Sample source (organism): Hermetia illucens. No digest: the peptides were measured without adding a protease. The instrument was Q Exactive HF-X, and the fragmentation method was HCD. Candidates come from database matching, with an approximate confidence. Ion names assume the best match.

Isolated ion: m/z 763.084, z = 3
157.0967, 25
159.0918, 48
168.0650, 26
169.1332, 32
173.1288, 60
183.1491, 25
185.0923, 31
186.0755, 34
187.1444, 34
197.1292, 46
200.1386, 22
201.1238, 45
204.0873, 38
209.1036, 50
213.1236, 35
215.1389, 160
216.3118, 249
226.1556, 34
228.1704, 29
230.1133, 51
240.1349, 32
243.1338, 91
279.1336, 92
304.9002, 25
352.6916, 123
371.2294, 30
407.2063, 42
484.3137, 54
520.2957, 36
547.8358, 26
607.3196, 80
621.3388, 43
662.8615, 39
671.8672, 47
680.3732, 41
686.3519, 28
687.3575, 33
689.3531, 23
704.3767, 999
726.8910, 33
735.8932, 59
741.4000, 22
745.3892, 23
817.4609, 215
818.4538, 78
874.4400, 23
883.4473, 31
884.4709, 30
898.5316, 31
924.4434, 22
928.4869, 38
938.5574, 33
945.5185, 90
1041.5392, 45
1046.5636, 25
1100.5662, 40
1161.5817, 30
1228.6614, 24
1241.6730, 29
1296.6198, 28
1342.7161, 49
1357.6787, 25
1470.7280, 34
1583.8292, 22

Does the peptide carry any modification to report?
Modifications to report: none.

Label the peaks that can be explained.
y3 407.2063, y4 520.2957, y5 607.3196, y6 704.3767, y6(2+) 352.6916, y7 817.4609, y8 945.5185, y9 1046.5636, y10 1161.5817, b2 243.1338, b3 371.2294, b4 484.3137, b9 898.5316, b12 1241.6730, b12(2+) 621.3388, b13 1342.7161, b13(2+) 671.8672, b14(2+) 735.8932, b17(2+) 884.4709, y6-NH3 687.3575, y8-NH3 928.4869, b13-H2O(2+) 662.8615, b14-H2O(2+) 726.8910, a2 215.1389, int. PS-CO 157.0967, int. SL-CO 173.1288, int. PS 185.0923, int. KA 200.1386, int. SL 201.1238, int. TQ 230.1133

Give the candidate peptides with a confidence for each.
LEKLKAAGSLDDTQLPSIRTM
Reliability: 0.99

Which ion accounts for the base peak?
That peak, m/z 704.3767, is y6: the last 6 residues (PSIRTM), charge 1+.

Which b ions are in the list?
b2, b3, b4, b9, b12, b13, b14 and b17.

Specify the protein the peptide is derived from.
Aminopeptidase (HERILL_LOCUS12511, A0A7R8V0S2), residues 874 to 894.

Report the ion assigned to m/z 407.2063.
The ion y3 gives the peak at m/z 407.2063; it corresponds to the last 3 residues (RTM), charge 1+.